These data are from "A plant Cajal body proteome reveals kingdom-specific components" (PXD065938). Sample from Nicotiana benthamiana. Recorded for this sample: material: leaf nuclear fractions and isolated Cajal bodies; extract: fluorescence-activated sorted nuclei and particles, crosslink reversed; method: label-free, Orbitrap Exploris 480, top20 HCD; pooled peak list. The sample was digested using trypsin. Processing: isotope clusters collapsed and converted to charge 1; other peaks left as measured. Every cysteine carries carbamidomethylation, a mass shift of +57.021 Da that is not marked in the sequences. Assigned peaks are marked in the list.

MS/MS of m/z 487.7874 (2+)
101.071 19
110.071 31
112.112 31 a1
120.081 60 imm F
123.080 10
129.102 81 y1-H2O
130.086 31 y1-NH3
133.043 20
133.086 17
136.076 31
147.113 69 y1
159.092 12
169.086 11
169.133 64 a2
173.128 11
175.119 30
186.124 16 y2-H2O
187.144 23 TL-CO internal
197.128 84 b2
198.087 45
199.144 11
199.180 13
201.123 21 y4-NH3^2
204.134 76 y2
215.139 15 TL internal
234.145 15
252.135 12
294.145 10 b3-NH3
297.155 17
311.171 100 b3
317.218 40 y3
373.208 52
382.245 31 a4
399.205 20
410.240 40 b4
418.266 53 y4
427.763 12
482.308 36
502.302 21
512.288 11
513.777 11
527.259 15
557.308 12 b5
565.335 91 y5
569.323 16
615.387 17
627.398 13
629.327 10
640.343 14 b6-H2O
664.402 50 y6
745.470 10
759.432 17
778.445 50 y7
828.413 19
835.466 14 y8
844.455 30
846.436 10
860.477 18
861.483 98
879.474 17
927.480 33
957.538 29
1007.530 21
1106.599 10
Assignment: [Delta:H(2)C(2)]-LGNVFTLGK
Confidence: 70%
Neutral mass: 973.560 Da